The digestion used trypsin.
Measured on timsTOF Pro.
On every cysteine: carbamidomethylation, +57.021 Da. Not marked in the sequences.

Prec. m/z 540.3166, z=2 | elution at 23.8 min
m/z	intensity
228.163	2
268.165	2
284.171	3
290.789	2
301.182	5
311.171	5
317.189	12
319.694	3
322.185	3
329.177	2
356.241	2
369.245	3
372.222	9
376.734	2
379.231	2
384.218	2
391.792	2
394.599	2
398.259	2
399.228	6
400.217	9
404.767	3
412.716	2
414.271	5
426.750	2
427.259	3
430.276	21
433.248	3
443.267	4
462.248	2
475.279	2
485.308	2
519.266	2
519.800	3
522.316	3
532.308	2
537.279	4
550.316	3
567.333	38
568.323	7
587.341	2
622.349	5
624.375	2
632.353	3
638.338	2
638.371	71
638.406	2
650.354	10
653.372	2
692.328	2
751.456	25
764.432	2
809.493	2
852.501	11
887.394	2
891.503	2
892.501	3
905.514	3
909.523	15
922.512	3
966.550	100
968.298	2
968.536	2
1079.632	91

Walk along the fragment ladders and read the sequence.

The precursor ion (m/z 540.3166, charge 2+) has a neutral mass of 1078.619 Da.

y ladder (C-terminus first), start = water + proton (19.018):
y? 317.189: +298.171 = a gap, left open
y? 430.276: +113.087 = L/I
y? 567.333: +137.057 = H
y? 638.371: +71.038 = A
y? 751.456: +113.085 = L/I
y? 852.501: +101.045 = T
y? 909.523: +57.022 = G
y? 966.550: +57.027 = G
Delta mass, final y ion to intact peptide (MH+): 113.08 = L/I

We read the b series from the N-terminus, starting from a proton (1.007):
b? 329.177: +328.170 = a gap, left open
b? 650.354: +321.177 = a gap, left open
b? 905.514: +255.160 = a gap that may be R + V (this step gives no order)
MH+ - H2O - last b ion: 156.10 = R

b 905.514 plus y 317.189 differs from the neutral mass plus two protons by 142.07 = perhaps A + A

Partial sequence: LGGTLAHL<gap 142.07>R. Read L as L or I.

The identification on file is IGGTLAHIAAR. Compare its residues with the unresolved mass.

142.07: AA, 142.074 by calculation
Total: 1078.625 Da calculated, 1078.619 Da from the precursor.

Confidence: 99%
Ion assignments:
y5^2	284.171
b4-H2O	311.171
y3	317.189
y6^2	319.694
int. LAH	322.185
b4	329.177
y8^2	426.750
y4	430.276
y5-NH3	550.316
y5	567.333
b7-H2O	632.353
y6	638.371
b7	650.354
y7	751.456
y8	852.501
y9-H2O	891.503
y9-NH3	892.501
b10	905.514
y9	909.523
y10	966.550
p	1079.632